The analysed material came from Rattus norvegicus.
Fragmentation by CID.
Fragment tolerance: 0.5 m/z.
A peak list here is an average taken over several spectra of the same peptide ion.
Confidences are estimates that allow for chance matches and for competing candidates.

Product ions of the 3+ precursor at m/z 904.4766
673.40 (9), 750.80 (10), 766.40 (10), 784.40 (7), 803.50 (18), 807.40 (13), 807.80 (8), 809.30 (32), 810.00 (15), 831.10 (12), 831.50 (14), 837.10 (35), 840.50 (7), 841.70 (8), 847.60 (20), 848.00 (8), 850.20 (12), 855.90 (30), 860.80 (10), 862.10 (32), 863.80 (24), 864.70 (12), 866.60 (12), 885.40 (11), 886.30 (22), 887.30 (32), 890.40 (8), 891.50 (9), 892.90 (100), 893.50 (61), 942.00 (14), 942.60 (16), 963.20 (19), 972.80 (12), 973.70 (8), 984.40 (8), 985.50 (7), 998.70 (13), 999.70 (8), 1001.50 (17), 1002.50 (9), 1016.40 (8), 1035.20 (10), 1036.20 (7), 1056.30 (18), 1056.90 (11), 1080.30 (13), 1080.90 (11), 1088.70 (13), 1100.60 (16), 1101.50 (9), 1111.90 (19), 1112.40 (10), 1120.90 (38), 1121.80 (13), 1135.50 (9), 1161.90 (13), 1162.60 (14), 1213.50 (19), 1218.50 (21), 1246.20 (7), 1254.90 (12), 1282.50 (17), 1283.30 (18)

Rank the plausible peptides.
1. NGDGKEDLIWEILKVAQEHFGKGK	99%

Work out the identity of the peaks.
1120.90: y19²⁺
837.10: b22³⁺
809.30: y21³⁺
855.90: b15²⁺ or b23³⁺
1213.50: y21²⁺
1283.30: b23²⁺
1056.30: y18²⁺
1001.50: y9
1100.60: y10
942.00: y16²⁺
998.70: y17²⁺
1088.70: b19²⁺
1254.90: b22²⁺
885.40: y15²⁺
673.40: y6
1002.50: y9 13C
1101.50: y10 13C
891.50: b16²⁺

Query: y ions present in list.
y6, y9, y10, y15, y16, y17, y18, y19 and y21.

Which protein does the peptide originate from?
Serotransferrin (Tf, P12346), residues 274 to 297.

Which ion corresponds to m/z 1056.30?
m/z 1056.30 corresponds to y18²⁺, i.e. the last 18 residues (DLIWEILKVAQEHFGKGK), charge 2+.